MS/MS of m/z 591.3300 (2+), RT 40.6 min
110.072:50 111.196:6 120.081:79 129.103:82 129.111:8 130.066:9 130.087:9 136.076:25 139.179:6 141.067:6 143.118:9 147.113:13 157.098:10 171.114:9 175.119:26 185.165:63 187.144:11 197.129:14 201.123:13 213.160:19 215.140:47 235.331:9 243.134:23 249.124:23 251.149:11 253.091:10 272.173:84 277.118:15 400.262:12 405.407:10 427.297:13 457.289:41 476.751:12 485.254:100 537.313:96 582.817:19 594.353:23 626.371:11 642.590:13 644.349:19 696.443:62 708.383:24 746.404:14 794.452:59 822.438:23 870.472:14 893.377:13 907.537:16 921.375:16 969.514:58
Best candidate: LVFNNHGKPR, near certain
Mods: none | Precursor mass error: -0.9 ppm | Source protein: AP-3 complex subunit sigma-2 (AP3S2, P59780) | Species: Homo sapiens
Matched peaks: 485.254 -> y8++ | 272.173 -> y2 | 120.081 -> imm. F | 185.165 -> a2 | 969.514 -> y8 | 110.072 -> imm. H | 457.289 -> y4 | 175.119 -> y1 | 708.383 -> y6 | 594.353 -> y5 | 822.438 -> y7 | 213.160 -> b2 | 582.817 -> precursor-NH3++ | 400.262 -> y3

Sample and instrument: Organism of origin: Homo sapiens. Fragmentation was carried out by HCD.